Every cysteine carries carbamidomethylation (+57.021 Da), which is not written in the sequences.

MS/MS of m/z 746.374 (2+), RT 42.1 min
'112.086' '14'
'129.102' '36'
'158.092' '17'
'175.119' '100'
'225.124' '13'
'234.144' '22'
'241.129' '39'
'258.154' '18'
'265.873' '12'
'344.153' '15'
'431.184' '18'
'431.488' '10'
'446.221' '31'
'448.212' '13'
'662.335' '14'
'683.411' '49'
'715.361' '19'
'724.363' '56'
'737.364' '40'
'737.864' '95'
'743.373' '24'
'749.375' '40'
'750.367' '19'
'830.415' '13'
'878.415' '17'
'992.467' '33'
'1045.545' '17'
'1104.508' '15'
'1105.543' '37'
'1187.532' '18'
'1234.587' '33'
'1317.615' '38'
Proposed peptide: TREINESLTSGER
How sure: 99%
Modified residues: none
Theoretical neutral mass: 1490.7325 Da
Bond coverage: 8 of 12
Precursor neutral mass: 1490.733 Da
Ions assigned: 112.086 -> Imm-R-NH3; 158.092 -> y1-NH3; 175.119 -> y1; 241.129 -> b2-NH3; 258.154 -> b2; 344.153 -> y3-NH3; 431.184 -> y4-NH3; 448.212 -> y4; 662.335 -> y6; 737.364 -> parent-H2O^2; 737.864 -> parent-NH3^2; 743.373 -> b6; 749.375 -> y7; 878.415 -> y8; 992.467 -> y9; 1105.543 -> y10; 1234.587 -> y11; 1317.615 -> b12

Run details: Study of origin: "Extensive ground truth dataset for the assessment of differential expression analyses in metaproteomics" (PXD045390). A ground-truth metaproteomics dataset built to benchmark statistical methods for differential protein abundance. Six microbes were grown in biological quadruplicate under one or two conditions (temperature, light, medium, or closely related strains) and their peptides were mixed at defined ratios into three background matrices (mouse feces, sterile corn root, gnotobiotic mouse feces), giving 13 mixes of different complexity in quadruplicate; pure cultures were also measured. The protease here was trypsin. Tandem mass spectra were obtained on Orbitrap Exploris 480 by means of HCD fragmentation.